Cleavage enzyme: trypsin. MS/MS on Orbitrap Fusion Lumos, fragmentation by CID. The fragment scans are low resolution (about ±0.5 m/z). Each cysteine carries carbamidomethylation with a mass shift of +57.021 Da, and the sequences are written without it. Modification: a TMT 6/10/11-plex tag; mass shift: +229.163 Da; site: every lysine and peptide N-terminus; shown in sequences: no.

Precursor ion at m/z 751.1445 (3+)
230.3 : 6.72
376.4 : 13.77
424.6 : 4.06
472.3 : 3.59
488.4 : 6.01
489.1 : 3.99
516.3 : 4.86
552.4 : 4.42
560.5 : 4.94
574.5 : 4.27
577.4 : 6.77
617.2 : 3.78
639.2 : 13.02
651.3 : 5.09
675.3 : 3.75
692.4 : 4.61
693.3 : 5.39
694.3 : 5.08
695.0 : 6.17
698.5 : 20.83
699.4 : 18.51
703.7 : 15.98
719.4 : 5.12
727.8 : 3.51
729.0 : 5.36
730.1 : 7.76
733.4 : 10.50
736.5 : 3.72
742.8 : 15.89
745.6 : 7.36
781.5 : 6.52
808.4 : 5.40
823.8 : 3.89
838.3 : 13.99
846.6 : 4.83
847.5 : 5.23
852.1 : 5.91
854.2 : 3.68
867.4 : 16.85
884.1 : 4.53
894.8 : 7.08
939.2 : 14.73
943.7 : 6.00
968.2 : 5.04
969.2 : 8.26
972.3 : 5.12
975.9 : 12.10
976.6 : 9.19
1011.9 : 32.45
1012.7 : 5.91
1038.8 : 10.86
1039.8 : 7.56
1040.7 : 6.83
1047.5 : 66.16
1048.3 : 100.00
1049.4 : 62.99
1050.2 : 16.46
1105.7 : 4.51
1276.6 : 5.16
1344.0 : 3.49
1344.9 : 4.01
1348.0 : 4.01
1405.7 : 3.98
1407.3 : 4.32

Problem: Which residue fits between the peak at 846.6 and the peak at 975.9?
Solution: For a gap of 129.3, the match is glutamate (E), with residue mass 129.0.

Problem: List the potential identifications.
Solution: AYINKVEELKK - high, 99%

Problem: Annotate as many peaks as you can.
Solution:
376.4 → y1
733.4 → y2
846.6 → y3
975.9 → y4
488.4 → y4 2+
838.3 → y8 2+
894.8 → y9 2+
577.4 → b3
574.5 → b6 2+
639.2 → b7 2+
1405.7 → b8
703.7 → b8 2+